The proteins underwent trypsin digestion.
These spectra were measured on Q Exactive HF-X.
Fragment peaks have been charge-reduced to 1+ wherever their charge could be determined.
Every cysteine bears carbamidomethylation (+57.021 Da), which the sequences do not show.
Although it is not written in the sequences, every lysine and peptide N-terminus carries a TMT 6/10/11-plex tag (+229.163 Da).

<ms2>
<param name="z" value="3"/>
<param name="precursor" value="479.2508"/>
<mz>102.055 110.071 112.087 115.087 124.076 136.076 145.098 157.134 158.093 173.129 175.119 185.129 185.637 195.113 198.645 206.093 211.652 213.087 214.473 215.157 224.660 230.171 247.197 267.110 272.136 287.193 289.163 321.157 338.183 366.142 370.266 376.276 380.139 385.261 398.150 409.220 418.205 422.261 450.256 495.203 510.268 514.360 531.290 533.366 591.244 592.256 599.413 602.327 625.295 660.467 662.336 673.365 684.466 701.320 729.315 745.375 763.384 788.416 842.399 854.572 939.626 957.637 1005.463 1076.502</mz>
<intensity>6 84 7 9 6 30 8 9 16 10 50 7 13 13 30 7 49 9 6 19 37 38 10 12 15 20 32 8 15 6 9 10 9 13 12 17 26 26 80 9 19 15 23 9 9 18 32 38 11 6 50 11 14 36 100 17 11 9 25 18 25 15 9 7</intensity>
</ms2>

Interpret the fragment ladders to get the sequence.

For precursor m/z 479.2508 and charge 3+: neutral mass 1434.731 Da.

y series (read from the C-terminus; start 19.018, water plus a proton):
y1 175.119: +156.101 = R
y2 289.163: +114.044 = N
y3 418.205: +129.042 = E
y4 531.290: +113.085 = L/I
y5 602.327: +71.037 = A
y6 673.365: +71.038 = A
Interval from the last y ion to the full peptide (MH+): 762.37 = an unread stretch

b ions read from the N-terminal end; the starting point is a proton (1.007):
b1 287.193: +286.186 = G with the terminal +229.16
b2 450.256: +163.063 = Y
b4 662.336: +212.080 = a gap that could be D + P
b5 763.384: +101.048 = T

These singly charged ions give only part of the sequence: GY<212.080>TAALENR. Read L as L or I.

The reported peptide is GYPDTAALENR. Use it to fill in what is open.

212.080 Da is PD, whose residues add up to 212.080.
The peptide's calculated mass is 1434.731 Da.

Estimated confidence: almost certain, 99%
Fragment annotation:
- y(1), 175.12
- y(2), 289.16
- y(3), 418.21
- y(4), 531.29
- y(5), 602.33
- y(6), 673.37
- b(1), 287.19
- b(2), 450.26
- b(4), 662.34
- b(5), 763.38
- y(1)-17, 158.09
- y(2)-17, 272.14
- b(5)-18, 745.38
- a(2), 422.26
- immonium E, 102.06
- immonium R-17, 112.09
- immonium Y, 136.08
- intact tag, 230.17